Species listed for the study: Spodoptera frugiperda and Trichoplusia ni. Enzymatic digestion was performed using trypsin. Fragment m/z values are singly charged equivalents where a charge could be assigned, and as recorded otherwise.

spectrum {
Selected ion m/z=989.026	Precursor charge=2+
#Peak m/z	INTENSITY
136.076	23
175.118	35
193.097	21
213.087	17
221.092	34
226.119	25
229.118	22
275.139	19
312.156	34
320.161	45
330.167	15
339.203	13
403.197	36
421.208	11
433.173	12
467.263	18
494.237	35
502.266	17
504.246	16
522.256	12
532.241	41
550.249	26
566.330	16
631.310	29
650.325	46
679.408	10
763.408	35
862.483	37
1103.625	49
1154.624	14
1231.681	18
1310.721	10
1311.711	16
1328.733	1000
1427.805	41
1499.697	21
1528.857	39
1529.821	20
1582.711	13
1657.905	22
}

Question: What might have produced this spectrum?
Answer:
#1 GYVETVPQLQVLGVGFDR, 0.99

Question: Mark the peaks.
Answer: y12 (1328.733), y10 (1103.625), y6 (650.325), b3 (320.161), y13 (1427.805), b5-18 (532.241), y14 (1528.857), y8 (862.483), y7 (763.408), y4 (494.237), y1 (175.118), internal-VET-18 (312.156), b2 (221.092), b6-18 (631.310), b5 (550.249), internal-PQ (226.119), Imm-Y (136.076), internal-VE (229.118), y15 (1657.905), a2 (193.097), internal-PQLQ (467.263), y11 (1231.681), internal-PQLQV (566.330), y12-17 (1311.711), internal-VET (330.167), internal-PQL (339.203), a5 (522.256), b12-17 (1310.721)

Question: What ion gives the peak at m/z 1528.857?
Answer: Assignment for m/z 1528.857: y14, i.e. the last 14 residues (TVPQLQVLGVGFDR), charge 1+.

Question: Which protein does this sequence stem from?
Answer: Hypoxia up-regulated protein 1 (LOC126910758, A0A9R0DNN6, Spodoptera frugiperda), residues 247 to 264 (shared; other genes: 2).

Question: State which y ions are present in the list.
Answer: y1, y4, y6, y7, y8, y10, y11, y12, y13, y14 and y15.

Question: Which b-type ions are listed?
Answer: b2, b3 and b5.